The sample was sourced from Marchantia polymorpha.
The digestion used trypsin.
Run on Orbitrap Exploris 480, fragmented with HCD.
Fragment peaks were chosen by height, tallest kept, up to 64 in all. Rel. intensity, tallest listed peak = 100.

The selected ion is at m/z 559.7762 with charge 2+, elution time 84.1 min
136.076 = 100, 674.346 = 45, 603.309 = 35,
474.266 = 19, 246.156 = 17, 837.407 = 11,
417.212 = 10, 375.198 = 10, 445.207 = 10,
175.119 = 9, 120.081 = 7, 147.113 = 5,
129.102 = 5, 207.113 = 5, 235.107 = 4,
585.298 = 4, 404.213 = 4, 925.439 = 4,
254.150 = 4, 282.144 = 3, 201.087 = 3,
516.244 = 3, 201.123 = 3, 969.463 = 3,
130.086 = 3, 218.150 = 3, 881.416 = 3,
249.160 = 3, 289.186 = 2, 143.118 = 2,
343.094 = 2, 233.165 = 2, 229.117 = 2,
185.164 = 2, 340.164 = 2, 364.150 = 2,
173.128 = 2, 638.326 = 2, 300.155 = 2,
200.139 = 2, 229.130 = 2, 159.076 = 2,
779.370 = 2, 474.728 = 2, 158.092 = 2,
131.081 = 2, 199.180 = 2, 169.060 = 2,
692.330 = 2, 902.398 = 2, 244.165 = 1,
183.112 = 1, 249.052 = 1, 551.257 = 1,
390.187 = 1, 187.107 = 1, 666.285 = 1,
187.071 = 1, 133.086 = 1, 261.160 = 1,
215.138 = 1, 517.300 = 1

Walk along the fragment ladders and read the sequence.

The neutral mass calculated from the precursor m/z 559.7762 and charge 2+ is 1117.538 Da.

y series (read from the C-terminus; start 19.018, water plus a proton):
y1 175.119: +156.101 = R
y2 246.156: +71.037 = A
y3 375.198: +129.042 = E
y4 474.266: +99.068 = V
y5 603.309: +129.043 = E
y6 674.346: +71.037 = A
y7 837.407: +163.061 = Y
MH+ exceeds the last y ion by 281.14, corresponding to a stretch that the mass alone does not identify

b ladder, read from the N-terminal end, beginning with a proton (1.007):
b? 169.060: +168.053 = a stretch that the mass alone does not identify
b? 282.144: +113.084 = L/I
b? 445.207: +163.063 = Y
b? 516.244: +71.037 = A

Putting the steps together: {168.053}LYAEVEAR. This is not a full sequence. L is written for L/I.

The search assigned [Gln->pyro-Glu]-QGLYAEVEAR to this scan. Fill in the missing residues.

[Gln->pyro-Glu]-QG accounts for the 168.053 gap (calc. 168.053).
Peptide mass: 1117.540 Da (calculated).

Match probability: 0.99
Explained peaks:
136.076 → Imm-Y
674.346 → y6
603.309 → y5
474.266 → y4
246.156 → y2
837.407 → y7
417.212 → a4
375.198 → y3
445.207 → b4
175.119 → y1
207.113 → internal-YA-CO
235.107 → internal-YA
585.298 → y5-H2O
254.150 → a3
282.144 → b3
201.087 → internal-AE
516.244 → b5
201.123 → internal-EV-CO
229.117 → internal-EV
364.150 → internal-YAE
300.155 → internal-AEV
229.130 → y2-NH3
158.092 → y1-NH3
169.060 → b2